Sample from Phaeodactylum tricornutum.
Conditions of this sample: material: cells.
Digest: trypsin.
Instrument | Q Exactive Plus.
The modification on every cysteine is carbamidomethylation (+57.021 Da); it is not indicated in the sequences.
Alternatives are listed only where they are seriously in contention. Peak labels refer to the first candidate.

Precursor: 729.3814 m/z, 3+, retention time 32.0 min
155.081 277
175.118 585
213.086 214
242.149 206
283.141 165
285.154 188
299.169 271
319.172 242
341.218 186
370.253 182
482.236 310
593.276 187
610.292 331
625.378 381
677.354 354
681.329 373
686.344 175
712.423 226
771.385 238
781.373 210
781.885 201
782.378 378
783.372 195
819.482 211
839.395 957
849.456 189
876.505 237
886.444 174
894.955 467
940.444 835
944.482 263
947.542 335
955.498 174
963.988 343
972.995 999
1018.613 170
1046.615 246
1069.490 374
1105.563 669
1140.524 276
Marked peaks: 972.995 is y20++ | 839.395 is y8+ | 940.444 is y9+ | 175.118 is y1+ | 894.955 is y18++ | 625.378 is b7+ | 782.378 is y7+ | 1069.490 is y10+ | 681.329 is y6+ | 963.988 is y20-H2O++ | 947.542 is b11+ | 610.292 is y5+ | 482.236 is y4+ | 155.081 is int(PG) | 1140.524 is y11+ | 299.169 is b4+ | 944.482 is y19++ | 1046.615 is b12+ | 319.172 is y3+ | 876.505 is b10+ | 819.482 is b9+ | 781.373 is y16++ | 242.149 is b3+ | 341.218 is int(AIGV) | 886.444 is y18-NH3++ | 1018.613 is a12+
Peptide: GAIGVARPPGAVAETGTAQYGSR
Match probability: 0.99
Modified residues: none; Formula: C93H152N30O31; Theoretical neutral mass: 2185.1240 Da; Precursor error: -0.7 ppm; Explained intensity: 74%; Backbone bonds with an ion: 17 of 22; Taxon: Phaeodactylum tricornutum; Order not shown by the fragments: G1-I3, A6-R7, G21-S22